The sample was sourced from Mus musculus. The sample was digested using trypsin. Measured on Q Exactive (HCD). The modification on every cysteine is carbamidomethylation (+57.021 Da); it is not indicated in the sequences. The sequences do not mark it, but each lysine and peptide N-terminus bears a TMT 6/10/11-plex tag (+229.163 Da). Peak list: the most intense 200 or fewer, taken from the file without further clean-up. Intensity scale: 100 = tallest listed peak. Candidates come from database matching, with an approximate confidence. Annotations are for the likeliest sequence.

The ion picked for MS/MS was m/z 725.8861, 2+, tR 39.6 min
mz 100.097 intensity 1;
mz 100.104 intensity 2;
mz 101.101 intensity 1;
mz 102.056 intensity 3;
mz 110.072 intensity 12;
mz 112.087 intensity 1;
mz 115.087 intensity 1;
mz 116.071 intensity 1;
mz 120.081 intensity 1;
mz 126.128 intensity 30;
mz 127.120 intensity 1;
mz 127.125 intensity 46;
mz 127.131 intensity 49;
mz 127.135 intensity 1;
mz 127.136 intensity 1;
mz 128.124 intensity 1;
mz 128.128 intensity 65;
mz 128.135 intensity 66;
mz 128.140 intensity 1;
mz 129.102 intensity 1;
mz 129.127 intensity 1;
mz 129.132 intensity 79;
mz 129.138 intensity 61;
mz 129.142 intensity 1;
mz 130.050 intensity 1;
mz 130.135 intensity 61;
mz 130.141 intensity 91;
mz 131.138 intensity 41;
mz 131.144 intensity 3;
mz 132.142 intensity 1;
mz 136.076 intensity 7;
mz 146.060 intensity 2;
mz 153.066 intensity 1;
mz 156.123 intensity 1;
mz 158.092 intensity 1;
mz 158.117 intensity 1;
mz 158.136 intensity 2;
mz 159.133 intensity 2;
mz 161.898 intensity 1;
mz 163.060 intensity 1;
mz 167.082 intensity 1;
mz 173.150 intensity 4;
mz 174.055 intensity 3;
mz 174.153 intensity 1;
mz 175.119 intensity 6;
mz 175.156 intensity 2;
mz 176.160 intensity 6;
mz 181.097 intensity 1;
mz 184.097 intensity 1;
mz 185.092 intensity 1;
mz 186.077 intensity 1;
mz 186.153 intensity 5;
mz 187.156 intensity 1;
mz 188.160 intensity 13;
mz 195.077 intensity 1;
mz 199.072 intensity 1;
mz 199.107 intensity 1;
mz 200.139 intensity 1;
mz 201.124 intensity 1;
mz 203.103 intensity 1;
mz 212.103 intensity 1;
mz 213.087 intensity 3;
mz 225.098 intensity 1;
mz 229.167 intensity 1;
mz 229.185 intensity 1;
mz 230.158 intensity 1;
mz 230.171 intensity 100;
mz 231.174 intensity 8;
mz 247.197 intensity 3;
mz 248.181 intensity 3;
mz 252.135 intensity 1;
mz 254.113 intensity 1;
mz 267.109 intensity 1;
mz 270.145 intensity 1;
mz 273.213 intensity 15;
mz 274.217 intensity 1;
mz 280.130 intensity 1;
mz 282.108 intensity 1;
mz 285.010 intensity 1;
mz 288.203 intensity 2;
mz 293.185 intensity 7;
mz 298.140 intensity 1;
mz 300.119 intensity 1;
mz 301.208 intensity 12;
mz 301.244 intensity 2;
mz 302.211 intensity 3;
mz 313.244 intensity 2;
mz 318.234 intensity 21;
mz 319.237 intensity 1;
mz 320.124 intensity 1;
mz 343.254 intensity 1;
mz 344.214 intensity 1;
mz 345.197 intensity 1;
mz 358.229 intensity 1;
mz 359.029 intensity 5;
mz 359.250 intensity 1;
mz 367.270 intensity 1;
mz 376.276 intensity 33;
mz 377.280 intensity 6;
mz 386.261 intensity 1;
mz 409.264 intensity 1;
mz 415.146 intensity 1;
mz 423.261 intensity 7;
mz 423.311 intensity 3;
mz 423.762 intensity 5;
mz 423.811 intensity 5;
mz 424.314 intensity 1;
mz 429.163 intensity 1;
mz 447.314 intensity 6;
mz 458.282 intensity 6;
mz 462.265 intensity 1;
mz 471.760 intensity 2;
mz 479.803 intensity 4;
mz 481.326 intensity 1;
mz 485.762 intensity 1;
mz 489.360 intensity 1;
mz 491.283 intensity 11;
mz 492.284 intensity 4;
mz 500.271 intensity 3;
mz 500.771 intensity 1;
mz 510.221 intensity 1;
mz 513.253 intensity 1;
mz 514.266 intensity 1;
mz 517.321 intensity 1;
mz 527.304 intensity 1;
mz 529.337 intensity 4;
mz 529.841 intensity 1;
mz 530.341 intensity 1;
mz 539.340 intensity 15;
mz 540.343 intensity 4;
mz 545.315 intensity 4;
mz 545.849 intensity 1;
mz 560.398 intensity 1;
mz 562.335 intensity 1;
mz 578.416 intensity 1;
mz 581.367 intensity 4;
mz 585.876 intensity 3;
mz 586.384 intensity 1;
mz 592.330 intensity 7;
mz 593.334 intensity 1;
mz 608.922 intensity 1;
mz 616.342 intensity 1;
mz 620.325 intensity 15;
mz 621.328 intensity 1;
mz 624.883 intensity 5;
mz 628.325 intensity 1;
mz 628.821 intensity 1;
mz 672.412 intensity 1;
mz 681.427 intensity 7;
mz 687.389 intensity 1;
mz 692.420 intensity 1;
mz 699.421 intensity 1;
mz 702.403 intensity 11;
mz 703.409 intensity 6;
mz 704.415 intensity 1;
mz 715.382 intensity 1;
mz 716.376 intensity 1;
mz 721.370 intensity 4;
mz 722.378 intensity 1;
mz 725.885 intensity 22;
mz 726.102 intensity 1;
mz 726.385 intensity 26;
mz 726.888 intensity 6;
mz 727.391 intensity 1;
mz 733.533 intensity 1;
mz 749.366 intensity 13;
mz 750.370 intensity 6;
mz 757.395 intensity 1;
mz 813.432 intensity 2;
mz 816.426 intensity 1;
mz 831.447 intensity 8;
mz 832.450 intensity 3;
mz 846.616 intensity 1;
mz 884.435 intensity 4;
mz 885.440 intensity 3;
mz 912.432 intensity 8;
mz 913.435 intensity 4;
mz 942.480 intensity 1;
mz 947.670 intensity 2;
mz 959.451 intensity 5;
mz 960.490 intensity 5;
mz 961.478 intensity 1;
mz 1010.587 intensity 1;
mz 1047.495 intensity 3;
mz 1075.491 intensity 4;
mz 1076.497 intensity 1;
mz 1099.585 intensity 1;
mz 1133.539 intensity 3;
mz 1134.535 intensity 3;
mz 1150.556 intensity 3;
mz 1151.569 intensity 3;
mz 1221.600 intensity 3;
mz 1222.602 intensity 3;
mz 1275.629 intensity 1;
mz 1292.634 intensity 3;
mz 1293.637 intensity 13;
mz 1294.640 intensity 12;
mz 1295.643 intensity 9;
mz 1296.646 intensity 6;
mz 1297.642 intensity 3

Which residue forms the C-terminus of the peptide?
Lysine [K].

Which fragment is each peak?
| m/z | ion |
|---|---|
| 102.06 | imm(E) |
| 126.13 | reporter ion |
| 127.12 | reporter ion |
| 127.13 | reporter ion |
| 127.13 | reporter ion |
| 127.14 | reporter ion |
| 127.14 | reporter ion |
| 128.12 | reporter ion |
| 128.13 | reporter ion |
| 128.14 | reporter ion |
| 128.14 | reporter ion |
| 129.13 | reporter ion |
| 129.13 | reporter ion |
| 129.14 | reporter ion |
| 129.14 | reporter ion |
| 130.14 | reporter ion |
| 130.14 | reporter ion |
| 131.14 | reporter ion |
| 131.14 | reporter ion |
| 132.14 | reporter ion iso1 |
| 136.08 | imm(Y) |
| 230.17 | tag ion |
| 231.17 | tag ion iso1 |
| 273.21 | a1 |
| 274.22 | a1 iso1 |
| 301.21 | b1 |
| 302.21 | b1 iso1 |
| 359.25 | y1-NH3 |
| 376.28 | y1 |
| 377.28 | y1 iso1 |
| 491.28 | b2 |
| 492.28 | b2 iso1 |
| 539.34 | y2 |
| 540.34 | y2 iso1 |
| 592.33 | a3 |
| 593.33 | a3 iso1 |
| 620.33 | b3 |
| 621.33 | b3 iso1 |
| 702.40 | y3 |
| 703.41 | y3 iso1 |
| 704.42 | y3 iso2 |
| 721.37 | a4 |
| 722.38 | a4 iso1 |
| 725.89 | prec²⁺ |
| 726.39 | prec²⁺ iso1 |
| 726.89 | prec²⁺ iso2 |
| 727.39 | prec²⁺ iso3 |
| 749.37 | b4 |
| 750.37 | b4 iso1 |
| 813.43 | y4-H2O |
| 831.45 | y4 |
| 832.45 | y4 iso1 |
| 884.44 | a5 |
| 885.44 | a5 iso1 |
| 912.43 | b5 |
| 913.44 | b5 iso1 |
| 942.48 | y5-H2O |
| 960.49 | y5 |
| 1047.50 | a6 |
| 1075.49 | b6 |
| 1076.50 | b6 iso1 |
| 1133.54 | y6-NH3 |
| 1134.54 | y6-NH3 iso1 |
| 1150.56 | y6 |
| 1151.57 | y6 iso1 |

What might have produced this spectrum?
AW[+3.9949]EEYYK [fairly high]

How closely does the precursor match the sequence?
The error is +2.1 ppm relative to the theoretical m/z of 725.8846.

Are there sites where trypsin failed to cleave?
No missed cleavages.